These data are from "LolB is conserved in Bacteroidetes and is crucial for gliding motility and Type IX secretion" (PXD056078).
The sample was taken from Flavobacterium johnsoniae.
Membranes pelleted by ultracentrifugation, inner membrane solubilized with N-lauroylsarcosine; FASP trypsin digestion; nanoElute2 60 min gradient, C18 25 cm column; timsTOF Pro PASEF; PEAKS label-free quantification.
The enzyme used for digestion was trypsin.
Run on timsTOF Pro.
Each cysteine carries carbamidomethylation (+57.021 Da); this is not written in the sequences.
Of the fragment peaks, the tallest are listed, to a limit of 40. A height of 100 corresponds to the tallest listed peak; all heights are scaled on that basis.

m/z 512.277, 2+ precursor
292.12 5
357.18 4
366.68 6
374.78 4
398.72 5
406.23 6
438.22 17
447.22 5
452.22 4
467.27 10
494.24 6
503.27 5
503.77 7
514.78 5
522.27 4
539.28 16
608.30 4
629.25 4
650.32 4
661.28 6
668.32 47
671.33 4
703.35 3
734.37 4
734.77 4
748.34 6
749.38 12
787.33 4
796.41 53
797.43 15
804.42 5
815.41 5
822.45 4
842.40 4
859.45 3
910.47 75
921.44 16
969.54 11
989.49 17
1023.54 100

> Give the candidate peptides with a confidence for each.
#1 LNKETYQK	0.99

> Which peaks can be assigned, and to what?
y4+ at 539.28, y5+ at 668.32, y6+ at 796.41, y6++ at 398.72, y7+ at 910.47, b6+ at 749.38, y5-H2O+ at 650.32, y7-NH3++ at 447.22, b4-H2O+ at 467.27, b6-NH3++ at 366.68, b7-H2O+ at 859.45, precursor-H2O++ at 503.27, precursor-NH3++ at 503.77, precursor+ at 1023.54

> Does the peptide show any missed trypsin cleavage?
Missed cleavage count: 1; located after K3.

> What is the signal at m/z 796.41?
The peak at m/z 796.41 comes from y6+, that is, the last 6 residues (KETYQK), charge 1+.

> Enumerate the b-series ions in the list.
b6.